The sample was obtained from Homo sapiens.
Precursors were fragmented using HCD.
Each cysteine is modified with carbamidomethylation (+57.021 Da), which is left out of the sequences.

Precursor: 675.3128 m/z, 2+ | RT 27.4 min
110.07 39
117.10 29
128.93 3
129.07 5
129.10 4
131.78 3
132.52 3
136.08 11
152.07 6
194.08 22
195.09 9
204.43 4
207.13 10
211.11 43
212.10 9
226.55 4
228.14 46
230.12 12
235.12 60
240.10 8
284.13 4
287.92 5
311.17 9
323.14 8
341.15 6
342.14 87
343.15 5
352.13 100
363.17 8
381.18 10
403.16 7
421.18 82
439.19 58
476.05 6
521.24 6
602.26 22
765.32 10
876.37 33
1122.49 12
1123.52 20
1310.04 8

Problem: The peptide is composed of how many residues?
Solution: A total of 11 residues.

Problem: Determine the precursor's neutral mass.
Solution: First m/z − 1.00728, then × 2: 1348.611 Da.

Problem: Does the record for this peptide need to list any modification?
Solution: No.

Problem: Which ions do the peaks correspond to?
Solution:
mz,ion
342.14,y3
439.19,y4
602.26,y5
765.32,y6
1122.49,y9
228.14,b2
421.18,y4-H2O
876.37,y7-NH3
211.11,b2-NH3
311.17,b3-H2O
195.09,internal-HG
207.13,internal-PH-CO
212.10,internal-QT-H2O
230.12,internal-QT
235.12,internal-PH
521.24,internal-TQQY
110.07,imm H
136.08,imm Y

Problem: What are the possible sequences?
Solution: VQTQQYYPHGE
Estimated probability: 0.99
Close rivals: -